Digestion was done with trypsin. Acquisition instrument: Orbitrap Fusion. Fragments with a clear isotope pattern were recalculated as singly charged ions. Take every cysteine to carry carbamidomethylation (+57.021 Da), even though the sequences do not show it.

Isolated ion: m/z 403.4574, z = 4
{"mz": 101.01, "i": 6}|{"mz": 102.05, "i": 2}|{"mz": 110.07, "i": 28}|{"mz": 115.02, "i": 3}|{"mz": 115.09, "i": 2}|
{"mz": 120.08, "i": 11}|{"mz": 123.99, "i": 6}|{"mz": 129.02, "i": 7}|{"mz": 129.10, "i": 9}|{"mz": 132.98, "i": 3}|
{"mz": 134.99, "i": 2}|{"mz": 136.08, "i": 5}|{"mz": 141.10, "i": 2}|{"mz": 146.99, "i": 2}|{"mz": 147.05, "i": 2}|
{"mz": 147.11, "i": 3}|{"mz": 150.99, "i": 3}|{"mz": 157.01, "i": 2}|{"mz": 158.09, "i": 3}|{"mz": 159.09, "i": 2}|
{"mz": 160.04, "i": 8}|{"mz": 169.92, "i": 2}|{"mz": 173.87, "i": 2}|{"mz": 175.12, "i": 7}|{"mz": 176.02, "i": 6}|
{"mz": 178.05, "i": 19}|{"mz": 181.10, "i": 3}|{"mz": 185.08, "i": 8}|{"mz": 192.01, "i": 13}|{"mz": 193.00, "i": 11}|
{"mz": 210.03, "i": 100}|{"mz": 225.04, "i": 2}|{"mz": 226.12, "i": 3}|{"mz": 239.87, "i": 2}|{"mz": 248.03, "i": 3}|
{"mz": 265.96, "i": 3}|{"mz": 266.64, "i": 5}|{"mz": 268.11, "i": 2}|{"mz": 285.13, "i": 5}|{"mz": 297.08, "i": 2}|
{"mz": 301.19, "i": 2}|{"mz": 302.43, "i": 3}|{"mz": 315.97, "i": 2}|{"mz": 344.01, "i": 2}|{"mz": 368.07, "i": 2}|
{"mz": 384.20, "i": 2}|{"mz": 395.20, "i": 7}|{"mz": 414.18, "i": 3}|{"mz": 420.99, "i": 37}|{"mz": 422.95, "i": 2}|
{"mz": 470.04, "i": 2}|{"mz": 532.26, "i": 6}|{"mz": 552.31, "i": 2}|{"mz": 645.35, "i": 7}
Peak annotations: imm. E at 102.05 | imm. H at 110.07 | imm. F at 120.08 | imm. Y at 136.08 | y1-NH3 at 158.09 | y1 at 175.12 | y4²⁺ at 266.64 | b3 at 384.20 | y3 at 395.20 | y4 at 532.26 | y5 at 645.35
What it could be:
* VFHEEPQVLHYGR - 0.90
Mods: none
Chemical formula: C74H107N21O20
Calculated mass: 1609.8001 Da
Mass error: +0.2 ppm
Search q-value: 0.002
Measured neutral mass: 1609.800 Da
Order taken from the database: V1-H3, E4-V8, Y11-G12